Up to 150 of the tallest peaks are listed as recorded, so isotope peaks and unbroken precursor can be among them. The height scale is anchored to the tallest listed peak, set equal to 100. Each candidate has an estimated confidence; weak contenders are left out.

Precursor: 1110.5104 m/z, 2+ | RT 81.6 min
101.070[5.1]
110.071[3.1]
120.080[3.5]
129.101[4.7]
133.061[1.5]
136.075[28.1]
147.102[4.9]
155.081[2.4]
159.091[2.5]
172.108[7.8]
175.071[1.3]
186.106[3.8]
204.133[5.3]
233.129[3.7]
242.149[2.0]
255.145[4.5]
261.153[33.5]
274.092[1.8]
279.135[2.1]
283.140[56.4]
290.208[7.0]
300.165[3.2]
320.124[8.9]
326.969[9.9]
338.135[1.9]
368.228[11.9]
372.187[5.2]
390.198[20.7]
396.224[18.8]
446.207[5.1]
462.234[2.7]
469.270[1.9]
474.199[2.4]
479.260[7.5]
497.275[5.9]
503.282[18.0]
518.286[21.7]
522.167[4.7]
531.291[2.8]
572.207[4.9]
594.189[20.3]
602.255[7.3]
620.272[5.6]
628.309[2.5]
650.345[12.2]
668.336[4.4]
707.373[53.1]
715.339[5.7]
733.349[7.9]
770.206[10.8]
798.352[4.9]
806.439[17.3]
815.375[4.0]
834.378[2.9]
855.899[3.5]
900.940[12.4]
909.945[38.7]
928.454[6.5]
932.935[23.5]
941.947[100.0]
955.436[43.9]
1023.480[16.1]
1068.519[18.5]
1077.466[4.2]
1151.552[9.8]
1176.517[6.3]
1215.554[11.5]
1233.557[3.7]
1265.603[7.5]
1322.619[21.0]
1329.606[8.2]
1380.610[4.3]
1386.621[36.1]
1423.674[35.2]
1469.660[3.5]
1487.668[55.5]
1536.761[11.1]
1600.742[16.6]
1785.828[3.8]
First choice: SSYPGQITGNM[Oxidation]IC[Methylthio]VGFLEGGK
Est. probability: 99%
Calculated mass: 2219.0061 Da; Error: +0.1 ppm; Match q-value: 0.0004; Protein: Trypsin (P00761); Residues: 158-178; Taxon: Sus scrofa; Measured neutral mass: 2219.006 Da
Peak assignments: 941.947 -> y18 2+ | 283.140 -> int(PGQ) | 1487.668 -> y14 | 707.373 -> y7 | 955.436 -> y9 | 909.945 -> y18-CH4SO 2+ | 1386.621 -> y13 | 1423.674 -> y14-CH4SO | 261.153 -> y3 | 136.075 -> Imm-Y | 932.935 -> y18-H2O 2+ | 1322.619 -> y13-CH4SO | 390.198 -> y4 | 396.224 -> int(PGQI) | 1068.519 -> y10 | 503.282 -> y5 | 806.439 -> y8 | 1600.742 -> y15 | 1023.480 -> y19 2+ | 650.345 -> y6 | 1215.554 -> y11 | 1536.761 -> y15-CH4SO | 1151.552 -> y11-CH4SO | 320.124 -> b3-H2O | 1329.606 -> y12 | 733.349 -> b7 | 1265.603 -> y12-CH4SO | 602.255 -> b6-H2O | 497.275 -> int(PGQIT) | 715.339 -> b7-H2O | 620.272 -> b6 | 204.133 -> y2 | 372.187 -> y4-H2O | 101.070 -> Imm-Q | 129.101 -> y1-H2O | 1785.828 -> y17 | 855.899 -> y16-H2O 2+ | 1469.660 -> y14-H2O | 120.080 -> Imm-F | 474.199 -> b5-H2O | 155.081 -> int(PG) | 242.149 -> int(QI) | 338.135 -> b3 | 175.071 -> b2

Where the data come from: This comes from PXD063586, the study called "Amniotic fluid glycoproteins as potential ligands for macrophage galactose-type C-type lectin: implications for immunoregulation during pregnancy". Organism(s): Homo sapiens. Recorded for this sample: material: amniotic fluid. enzyme=trypsin. MS used: Orbitrap Exploris 480.